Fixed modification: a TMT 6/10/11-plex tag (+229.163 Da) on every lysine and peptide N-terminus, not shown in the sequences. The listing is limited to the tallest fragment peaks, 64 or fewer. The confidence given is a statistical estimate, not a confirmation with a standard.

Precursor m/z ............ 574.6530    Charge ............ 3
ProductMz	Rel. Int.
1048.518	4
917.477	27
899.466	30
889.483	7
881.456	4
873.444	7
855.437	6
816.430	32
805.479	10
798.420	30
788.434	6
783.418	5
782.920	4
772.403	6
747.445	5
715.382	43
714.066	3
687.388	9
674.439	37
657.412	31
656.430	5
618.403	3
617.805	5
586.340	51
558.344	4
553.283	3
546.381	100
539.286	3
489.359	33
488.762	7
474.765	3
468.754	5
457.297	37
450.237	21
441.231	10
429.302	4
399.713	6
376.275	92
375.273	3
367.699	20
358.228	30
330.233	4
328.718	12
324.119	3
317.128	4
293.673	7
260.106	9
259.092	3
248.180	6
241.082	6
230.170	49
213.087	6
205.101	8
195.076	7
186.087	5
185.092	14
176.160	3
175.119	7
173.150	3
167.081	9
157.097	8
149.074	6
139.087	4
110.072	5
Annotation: 376.28 -> y1 +K; 489.36 -> y2 +L; 546.38 -> y3 +G; 674.44 -> y4 +Q; 805.48 -> y5 +M; 358.23 -> b1 +Q; 457.30 -> b2 +V; 586.34 -> b3 +E; 715.38 -> b4 +E; 816.43 -> b5 +T; 917.48 -> b6 +T; 1048.52 -> b7 +M; 656.43 -> y4-H2O; 657.41 -> y4-NH3; 798.42 -> b5-H2O; 899.47 -> b6-H2O; 330.23 -> a1; 429.30 -> a2; 558.34 -> a3; 687.39 -> a4; 788.43 -> a5; 889.48 -> a6; 186.09 -> internal QG; 241.08 -> internal EE-H2O; 259.09 -> internal EE; 260.11 -> internal MQ; 317.13 -> internal MQG; 230.17 -> tag ion
Sequence: QVEETTMQGLK
How sure: 0.99
Runners-up: none close
Monoisotopic mass: 1720.9435 Da | Cleavages seen: 10 of 10 | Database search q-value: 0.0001 | From protein: Very long-chain specific acyl-CoA dehydrogenase, mitochondrial (ACADVL, A0A3Q2H2J1) | Protein positions: 127-137 | Species: Equus caballus

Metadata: Taxonomy: Equus caballus. Recorded for this sample: strain: Warmblood; material: gluteus medius muscle; mixed groups: myofibrillar myopathy and control horses in one TMT10 set; extract: RIPA buffer protein extract, tryptic peptides. Cleavage enzyme: trypsin. The mass spectrometer was Q Exactive HF.